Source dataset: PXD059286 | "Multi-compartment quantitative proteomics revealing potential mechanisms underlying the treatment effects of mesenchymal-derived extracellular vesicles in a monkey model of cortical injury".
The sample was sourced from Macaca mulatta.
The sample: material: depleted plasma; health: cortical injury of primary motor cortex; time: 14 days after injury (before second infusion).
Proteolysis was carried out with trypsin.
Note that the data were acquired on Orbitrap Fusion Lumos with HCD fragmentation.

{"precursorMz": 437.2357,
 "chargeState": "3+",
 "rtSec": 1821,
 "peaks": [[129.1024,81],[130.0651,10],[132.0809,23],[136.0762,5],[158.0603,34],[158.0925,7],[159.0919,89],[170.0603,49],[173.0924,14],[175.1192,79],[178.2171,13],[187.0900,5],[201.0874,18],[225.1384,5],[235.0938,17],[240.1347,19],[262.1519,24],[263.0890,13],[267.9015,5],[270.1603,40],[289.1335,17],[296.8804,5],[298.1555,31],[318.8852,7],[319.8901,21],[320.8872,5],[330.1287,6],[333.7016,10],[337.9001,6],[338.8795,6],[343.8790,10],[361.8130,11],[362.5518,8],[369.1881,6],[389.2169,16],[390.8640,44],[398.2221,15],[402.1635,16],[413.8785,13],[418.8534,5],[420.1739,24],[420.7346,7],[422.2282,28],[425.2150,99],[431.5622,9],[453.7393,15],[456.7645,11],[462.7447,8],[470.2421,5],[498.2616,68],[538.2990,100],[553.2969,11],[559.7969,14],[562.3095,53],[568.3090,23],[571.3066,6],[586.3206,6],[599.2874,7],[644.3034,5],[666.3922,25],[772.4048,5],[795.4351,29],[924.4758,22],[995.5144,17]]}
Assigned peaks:
ion	m/z
y1	175.12
y2	262.15
y3	425.22
y4	538.30
y5	666.39
y5^2	333.70
y6	795.44
y6^2	398.22
y7	924.48
y7^2	462.74
y8	995.51
y8^2	498.26
y9^2	562.31
b2^2	158.09
b5	644.30
b6	772.40
y6-18^2	389.22
y7-18^2	453.74
y9-18^2	553.30
b2-17	298.16
b3-17	369.19
precursor-17^3	431.56
internal AE-28	173.09
internal AE	201.09
internal AEE	330.13
Imm-Y	136.08
Imm-W	159.09
Possible peptides:
#1 WKAEEKLYSR 99%
Mods: none | Theoretical neutral mass: 1308.6826 Da | Precursor error: +2.0 ppm | Bond coverage: 9 of 9 | Neutral mass: 1308.685 Da | Order taken from the database: none